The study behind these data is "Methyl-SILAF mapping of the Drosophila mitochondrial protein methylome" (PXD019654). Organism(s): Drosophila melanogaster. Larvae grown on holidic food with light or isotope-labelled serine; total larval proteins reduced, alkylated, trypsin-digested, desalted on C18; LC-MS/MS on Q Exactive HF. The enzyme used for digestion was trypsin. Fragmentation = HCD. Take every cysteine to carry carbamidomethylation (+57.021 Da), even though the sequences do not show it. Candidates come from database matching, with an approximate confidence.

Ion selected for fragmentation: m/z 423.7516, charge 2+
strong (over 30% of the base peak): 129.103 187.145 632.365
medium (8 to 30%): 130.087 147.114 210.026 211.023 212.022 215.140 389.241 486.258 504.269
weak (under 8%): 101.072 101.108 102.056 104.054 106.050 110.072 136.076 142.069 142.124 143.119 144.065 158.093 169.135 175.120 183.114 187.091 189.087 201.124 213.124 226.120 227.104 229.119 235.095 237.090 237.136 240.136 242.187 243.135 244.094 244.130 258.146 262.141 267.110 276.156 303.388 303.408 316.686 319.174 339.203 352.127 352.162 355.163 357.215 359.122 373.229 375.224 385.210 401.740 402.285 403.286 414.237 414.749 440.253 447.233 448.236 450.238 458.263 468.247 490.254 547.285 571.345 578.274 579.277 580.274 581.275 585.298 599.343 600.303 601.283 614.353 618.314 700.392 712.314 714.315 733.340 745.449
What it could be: {"TIKDLEK": "confident"}
Formula: C37H67N9O13
Precursor mass error: +3.3 ppm
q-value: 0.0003
Protein: Proline dehydrogenase 1, mitochondrial (slgA, Q04499)
Location: 348-354
Residues whose order the peaks leave open: none
Fragment ions: 187.145: a2 | 632.365: y5 | 129.103: y1-18 | 504.269: y4 | 147.114: y1 | 130.087: y1-17 | 389.241: y3 | 215.140: b2 | 486.258: y4-18 | 614.353: y5-18 | 458.263: b4 | 244.130: int. KD | 357.215: int. IKD | 201.124: int. DL-28 | 258.146: y2-18 | 229.119: int. DL | 745.449: y6 | 276.156: y2 | 102.056: immonium E | 571.345: b5 | 373.229: y6^2 | 700.392: b6 | 440.253: b4-18 | 101.108: immonium K | 243.135: int. LE | 316.686: y5^2 | 414.749: precursor-18^2 | 242.187: int. IK